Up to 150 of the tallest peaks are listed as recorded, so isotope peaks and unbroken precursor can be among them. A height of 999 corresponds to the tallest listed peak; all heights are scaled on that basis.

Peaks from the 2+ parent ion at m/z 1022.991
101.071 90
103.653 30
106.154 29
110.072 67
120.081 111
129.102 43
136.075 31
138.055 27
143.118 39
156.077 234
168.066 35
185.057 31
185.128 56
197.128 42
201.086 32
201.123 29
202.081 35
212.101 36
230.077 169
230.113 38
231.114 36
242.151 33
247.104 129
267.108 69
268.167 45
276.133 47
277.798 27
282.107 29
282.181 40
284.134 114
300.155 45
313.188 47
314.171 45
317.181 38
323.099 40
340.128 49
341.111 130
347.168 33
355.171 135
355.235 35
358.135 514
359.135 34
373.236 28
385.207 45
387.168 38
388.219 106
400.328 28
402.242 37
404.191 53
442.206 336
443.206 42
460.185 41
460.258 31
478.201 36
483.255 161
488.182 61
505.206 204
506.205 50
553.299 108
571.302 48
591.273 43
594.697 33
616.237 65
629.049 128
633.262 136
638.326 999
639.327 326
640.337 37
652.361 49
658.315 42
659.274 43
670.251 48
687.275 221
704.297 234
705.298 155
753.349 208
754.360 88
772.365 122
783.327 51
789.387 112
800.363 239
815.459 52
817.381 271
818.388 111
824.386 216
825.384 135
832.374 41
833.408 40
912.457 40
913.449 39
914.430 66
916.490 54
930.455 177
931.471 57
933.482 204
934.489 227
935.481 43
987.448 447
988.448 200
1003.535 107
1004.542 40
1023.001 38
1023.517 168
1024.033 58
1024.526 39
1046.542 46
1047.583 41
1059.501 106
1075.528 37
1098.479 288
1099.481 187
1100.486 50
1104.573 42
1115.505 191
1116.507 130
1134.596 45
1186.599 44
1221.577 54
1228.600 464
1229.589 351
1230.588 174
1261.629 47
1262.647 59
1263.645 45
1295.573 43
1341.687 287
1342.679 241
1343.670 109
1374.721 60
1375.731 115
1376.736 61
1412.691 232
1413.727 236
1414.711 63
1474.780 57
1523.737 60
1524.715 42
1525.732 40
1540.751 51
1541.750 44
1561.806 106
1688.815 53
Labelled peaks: y1 at 156.077; y2 at 284.134; y3 at 355.171; y4 at 442.206; y6 at 638.326; y7 at 753.349; y8 at 824.386; y9 at 987.448; y10 at 1115.505; y11 at 1228.600; y12 at 1341.687; y13 at 1412.691; y14 at 1540.751; b2 at 230.077; b3 at 358.135; b4 at 505.206; b5 at 633.262; b6 at 704.297; b7 at 817.381; b8 at 930.455; b10 at 1221.577; y2-NH3 at 267.108; y10-NH3 at 1098.479; y14-NH3 at 1523.737; b3-H2O at 340.128; b3-NH3 at 341.111; b4-NH3 at 488.182; b5-NH3 at 616.237; b6-NH3 at 687.275; b7-NH3 at 800.363; b8-H2O at 912.457; b8-NH3 at 913.449; a2 at 202.081; a7 at 789.387; internal-AL at 185.128; internal-PV at 197.128; internal-LQ at 242.151; internal-QF at 276.133; internal-QAL at 313.188; internal-FQA at 347.168; internal-LLQ at 355.235; internal-QFQ at 404.191; internal-PVSAQ at 483.255; immonium Q at 101.071; immonium H at 110.072; immonium F at 120.081; immonium Y at 136.075; b3 isotope at 359.135; y4 isotope at 443.206; b4 isotope at 506.205; y6 isotope at 639.327; y6 2nd isotope at 640.337; b6 isotope at 705.298; b7 isotope at 818.388; y8 isotope at 825.384; y9 isotope at 988.448; y10-NH3 isotope at 1099.481; y10-NH3 2nd isotope at 1100.486; y10 isotope at 1116.507; y12 isotope at 1342.679; y14 isotope at 1541.750
Ranking:
1. NN(+0.98)QFQALLQYADPVSAQH (confidence 0.85)
2. N(+0.98)NQFQALLQYADPVSAQH (confidence 0.15)
Mods: deamidation on N2
Calculated mass: 2043.9650 Da
Share of listed intensity explained: 65%
Taxon: Homo sapiens
Order taken from the database: N1-N2, P13-V14

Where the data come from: Taxon: Homo sapiens. Sample details: material: formalin-fixed paraffin-embedded tumor tissue; clinical group: diffuse large B-cell lymphoma; mixed: patient tumor and super-SILAC cell line standard; extract: tryptic peptides, strong anion exchange fractionation. Fragmentation | HCD.